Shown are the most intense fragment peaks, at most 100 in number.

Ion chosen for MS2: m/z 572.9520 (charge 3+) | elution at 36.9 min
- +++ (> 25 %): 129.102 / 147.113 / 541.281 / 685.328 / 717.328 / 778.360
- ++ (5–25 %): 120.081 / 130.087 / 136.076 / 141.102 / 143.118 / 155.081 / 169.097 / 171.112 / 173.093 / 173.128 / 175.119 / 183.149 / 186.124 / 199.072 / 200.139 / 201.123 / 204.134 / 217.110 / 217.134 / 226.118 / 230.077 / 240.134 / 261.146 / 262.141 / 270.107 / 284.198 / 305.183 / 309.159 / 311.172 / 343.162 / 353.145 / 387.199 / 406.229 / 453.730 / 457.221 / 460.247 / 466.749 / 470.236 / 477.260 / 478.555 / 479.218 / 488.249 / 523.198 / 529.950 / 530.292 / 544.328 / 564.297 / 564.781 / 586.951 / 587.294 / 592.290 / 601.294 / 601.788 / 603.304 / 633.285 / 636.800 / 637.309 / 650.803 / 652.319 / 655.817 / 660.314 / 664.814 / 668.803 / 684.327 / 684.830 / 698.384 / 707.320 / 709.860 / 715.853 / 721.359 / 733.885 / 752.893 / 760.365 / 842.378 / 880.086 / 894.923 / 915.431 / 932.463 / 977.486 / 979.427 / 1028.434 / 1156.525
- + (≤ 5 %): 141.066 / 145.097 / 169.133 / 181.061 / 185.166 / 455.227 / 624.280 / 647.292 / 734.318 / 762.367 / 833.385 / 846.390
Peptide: GLIPAGTQHSMM(+15.99)ATTGK
Estimated confidence: 50%
Close rivals: GLIPAGTQHSM(+15.99)MATTGK (confidence 50%)
Positional isomers that this scan does not fully resolve.
Protein match: Protein PRRC2C (Prrc2c, Q3TLH4)
Assigned peaks under the best match: 129.102 is y1-H2O | 130.087 is y1-NH3 | 143.118 is a2 | 147.113 is y1 | 171.112 is b2 | 186.124 is y2-H2O | 204.134 is y2 | 226.118 is internal PAG | 284.198 is b3 | 305.183 is y3 | 406.229 is y4 | 455.227 is internal PAGTQ | 477.260 is y5 | 478.555 is y14(3+) | 624.280 is y12-H2O(2+) | 633.285 is y12(2+) | 636.800 is y13-CH4SO(2+) | 668.803 is y13(2+) | 685.328 is y14-CH4SO(2+) | 717.328 is y14(2+) | 842.378 is y8 | 915.431 is y9-CH4SO | 979.427 is y9

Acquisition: Species: Mus musculus. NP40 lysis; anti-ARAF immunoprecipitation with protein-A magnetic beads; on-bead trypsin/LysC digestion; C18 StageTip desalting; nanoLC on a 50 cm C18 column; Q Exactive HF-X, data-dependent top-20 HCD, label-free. Sample details: strain: NRAS-mutated mouse melanoma cells; material: cultured melanoma cells; medium: HAM F-12 with 10% fetal bovine serum; extract: anti-ARAF immunoprecipitation, on-bead tryptic digest. The digesting enzyme was trypsin. Fragmentation by HCD; spectra measured on Q Exactive HF-X.